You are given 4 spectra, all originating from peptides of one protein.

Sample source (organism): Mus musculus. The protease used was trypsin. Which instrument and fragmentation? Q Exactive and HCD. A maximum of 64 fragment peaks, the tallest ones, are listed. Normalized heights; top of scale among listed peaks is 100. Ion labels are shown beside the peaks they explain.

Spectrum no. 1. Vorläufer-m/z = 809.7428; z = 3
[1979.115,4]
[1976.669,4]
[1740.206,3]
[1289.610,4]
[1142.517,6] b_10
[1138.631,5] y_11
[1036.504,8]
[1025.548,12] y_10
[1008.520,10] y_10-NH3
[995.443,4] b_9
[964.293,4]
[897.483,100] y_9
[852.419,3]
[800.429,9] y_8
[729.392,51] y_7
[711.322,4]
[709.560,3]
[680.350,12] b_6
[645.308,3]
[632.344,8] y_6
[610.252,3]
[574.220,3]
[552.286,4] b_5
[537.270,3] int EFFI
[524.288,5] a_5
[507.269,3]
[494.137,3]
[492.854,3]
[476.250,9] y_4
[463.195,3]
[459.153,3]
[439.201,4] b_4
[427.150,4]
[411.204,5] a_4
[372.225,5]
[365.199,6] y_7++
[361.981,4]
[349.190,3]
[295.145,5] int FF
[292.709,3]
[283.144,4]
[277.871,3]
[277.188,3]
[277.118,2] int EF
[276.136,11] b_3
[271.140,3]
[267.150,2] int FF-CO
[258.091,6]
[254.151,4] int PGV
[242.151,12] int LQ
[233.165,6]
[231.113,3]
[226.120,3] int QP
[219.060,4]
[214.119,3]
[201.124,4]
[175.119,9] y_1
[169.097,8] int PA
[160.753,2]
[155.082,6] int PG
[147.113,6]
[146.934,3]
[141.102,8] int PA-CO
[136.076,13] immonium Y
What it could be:
1) GAFYLQGEEFFIQPAPGVATER, probability 99%

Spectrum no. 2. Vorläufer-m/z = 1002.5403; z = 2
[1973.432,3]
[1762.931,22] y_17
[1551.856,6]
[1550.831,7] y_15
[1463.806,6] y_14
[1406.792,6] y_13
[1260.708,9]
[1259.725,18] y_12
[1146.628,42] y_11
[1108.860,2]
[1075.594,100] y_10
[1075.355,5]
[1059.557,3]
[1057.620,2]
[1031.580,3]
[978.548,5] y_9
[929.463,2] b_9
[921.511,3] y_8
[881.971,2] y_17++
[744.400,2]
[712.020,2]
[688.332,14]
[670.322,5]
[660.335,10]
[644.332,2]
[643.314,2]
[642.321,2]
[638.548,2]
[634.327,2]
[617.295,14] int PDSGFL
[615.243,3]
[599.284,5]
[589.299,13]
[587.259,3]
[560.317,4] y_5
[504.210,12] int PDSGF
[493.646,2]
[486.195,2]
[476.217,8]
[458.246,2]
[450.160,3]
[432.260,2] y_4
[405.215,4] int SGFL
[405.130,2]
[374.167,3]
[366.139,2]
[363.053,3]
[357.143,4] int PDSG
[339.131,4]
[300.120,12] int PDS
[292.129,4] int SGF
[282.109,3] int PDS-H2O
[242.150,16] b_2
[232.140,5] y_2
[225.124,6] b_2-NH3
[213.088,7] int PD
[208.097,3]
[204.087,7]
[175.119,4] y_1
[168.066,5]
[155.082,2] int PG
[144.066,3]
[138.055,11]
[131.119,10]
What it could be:
1) LQPDSGFLAPGFTLQTVGR, probability 99%

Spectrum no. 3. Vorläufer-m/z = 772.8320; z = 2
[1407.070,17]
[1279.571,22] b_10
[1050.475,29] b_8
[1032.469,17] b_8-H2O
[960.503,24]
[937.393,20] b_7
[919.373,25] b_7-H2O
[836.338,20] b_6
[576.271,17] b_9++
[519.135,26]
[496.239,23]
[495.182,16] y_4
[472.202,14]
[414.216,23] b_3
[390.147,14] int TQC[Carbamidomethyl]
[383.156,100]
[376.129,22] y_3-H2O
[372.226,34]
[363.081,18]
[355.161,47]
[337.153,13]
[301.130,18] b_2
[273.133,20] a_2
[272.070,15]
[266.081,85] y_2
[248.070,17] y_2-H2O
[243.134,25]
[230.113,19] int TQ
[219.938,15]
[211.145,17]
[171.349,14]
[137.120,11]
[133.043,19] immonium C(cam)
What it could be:
1) HYIDFC[Carbamidomethyl]TLTQC[Carbamidomethyl]S, probability 99%

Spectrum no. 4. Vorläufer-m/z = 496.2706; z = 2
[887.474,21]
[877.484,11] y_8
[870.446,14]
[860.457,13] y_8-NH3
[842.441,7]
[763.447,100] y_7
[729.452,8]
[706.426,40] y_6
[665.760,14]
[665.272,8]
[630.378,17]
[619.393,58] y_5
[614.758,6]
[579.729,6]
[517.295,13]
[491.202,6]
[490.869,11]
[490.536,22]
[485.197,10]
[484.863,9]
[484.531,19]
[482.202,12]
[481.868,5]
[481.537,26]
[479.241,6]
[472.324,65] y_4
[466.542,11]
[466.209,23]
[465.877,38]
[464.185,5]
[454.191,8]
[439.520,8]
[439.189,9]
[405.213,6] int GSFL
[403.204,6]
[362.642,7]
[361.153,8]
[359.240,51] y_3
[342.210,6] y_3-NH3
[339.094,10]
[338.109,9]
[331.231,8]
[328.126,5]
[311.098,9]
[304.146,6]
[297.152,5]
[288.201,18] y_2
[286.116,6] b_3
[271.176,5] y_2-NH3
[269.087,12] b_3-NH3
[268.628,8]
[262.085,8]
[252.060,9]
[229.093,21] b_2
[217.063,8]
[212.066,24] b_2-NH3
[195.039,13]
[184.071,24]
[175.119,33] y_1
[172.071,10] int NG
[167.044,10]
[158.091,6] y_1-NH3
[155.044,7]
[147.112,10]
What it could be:
1) NNGSFLAIR, probability 99%
Apparently also in the isolation window: M[Oxidation]NVLADALK (2+), giving 147.112 y_1, 262.085 b_2, 331.231 y_3, 361.153 b_3, 517.295 y_5, 630.378 y_6, 729.452 y_7

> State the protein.
A disintegrin and metalloproteinase with thrombospondin motifs 1 (Adamts1, P97857).

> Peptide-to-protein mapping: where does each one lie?
LQPDSGFLAPGFTLQTVGR (94-112), GAFYLQGEEFFIQPAPGVATER (154-175), NNGSFLAIR (764-772), HYIDFCTLTQCS (957-968).

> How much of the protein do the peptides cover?
Coverage by residue: 62 of 968 (6%).